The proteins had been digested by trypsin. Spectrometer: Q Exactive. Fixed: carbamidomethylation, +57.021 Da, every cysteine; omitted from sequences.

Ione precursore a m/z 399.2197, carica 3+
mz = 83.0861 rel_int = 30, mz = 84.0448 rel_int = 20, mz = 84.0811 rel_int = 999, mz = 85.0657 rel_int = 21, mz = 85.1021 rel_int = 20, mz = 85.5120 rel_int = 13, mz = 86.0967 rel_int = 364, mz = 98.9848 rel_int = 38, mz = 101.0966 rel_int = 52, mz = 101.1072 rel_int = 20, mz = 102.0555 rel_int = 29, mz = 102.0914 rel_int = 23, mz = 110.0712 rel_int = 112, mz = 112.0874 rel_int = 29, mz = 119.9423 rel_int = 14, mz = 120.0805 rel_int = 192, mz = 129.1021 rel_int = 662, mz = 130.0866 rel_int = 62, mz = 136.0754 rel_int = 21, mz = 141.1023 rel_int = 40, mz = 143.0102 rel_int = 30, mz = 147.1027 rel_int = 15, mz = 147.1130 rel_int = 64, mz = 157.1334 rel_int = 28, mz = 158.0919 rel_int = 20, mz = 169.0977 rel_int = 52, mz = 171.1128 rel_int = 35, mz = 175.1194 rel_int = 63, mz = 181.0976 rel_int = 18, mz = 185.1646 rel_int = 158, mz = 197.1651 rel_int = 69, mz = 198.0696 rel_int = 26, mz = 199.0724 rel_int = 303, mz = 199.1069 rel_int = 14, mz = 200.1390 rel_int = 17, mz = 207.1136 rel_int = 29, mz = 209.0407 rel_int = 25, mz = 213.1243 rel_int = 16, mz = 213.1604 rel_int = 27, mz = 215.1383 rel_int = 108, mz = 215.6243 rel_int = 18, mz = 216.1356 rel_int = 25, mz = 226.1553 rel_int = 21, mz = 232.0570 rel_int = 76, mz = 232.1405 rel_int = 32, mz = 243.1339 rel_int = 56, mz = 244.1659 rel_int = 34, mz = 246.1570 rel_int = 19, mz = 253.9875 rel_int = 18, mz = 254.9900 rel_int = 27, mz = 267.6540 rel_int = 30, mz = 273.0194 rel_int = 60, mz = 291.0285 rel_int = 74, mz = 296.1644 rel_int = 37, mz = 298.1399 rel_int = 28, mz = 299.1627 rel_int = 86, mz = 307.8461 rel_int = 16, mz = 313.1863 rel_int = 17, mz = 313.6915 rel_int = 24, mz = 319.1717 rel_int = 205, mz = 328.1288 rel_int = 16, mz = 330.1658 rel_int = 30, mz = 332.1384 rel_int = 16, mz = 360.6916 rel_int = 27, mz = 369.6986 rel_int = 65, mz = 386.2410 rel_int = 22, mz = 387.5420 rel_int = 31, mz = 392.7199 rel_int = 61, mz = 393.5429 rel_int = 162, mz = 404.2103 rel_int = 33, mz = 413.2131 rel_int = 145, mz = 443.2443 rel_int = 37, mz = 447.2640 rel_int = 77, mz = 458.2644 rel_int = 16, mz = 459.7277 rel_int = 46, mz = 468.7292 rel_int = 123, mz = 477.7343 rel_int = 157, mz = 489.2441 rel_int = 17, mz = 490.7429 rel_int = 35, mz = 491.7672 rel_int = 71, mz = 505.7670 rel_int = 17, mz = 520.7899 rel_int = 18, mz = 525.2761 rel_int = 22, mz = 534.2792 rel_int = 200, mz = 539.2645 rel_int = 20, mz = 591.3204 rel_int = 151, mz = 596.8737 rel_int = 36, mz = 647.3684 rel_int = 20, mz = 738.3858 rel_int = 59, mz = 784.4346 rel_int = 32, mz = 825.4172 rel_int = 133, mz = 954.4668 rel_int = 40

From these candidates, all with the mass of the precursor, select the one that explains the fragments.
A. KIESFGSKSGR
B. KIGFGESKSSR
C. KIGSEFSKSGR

KIESFGSKSGR, labeled A. Matched b and y ions: 15 for A, 4 for B and 9 for C.

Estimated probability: 0.99
Peak assignments: y(1) 175.1194; y(2) 232.1405; y(3) 319.1717; y(4) 447.2640; y(5)^2 267.6540; y(6) 591.3204; y(6)^2 296.1644; y(7) 738.3858; y(7)^2 369.6986; y(8) 825.4172; y(8)^2 413.2131; y(9) 954.4668; y(9)^2 477.7343; y(10)^2 534.2792; b(4) 458.2644; y(1)-NH3 158.0919; y(4)-NH3^2 215.6243; y(7)-H2O^2 360.6916; y(8)-H2O^2 404.2103; y(9)-H2O^2 468.7292; y(10)-H2O^2 525.2761; a(1) 101.1072; p-NH3^3 393.5429; int. IES 330.1658; Imm-E-H2O 84.0448; Imm-K-NH3 84.0811; Imm-L/I 86.0967; Imm-E 102.0555; Imm-R-NH3 112.0874; Imm-F 120.0805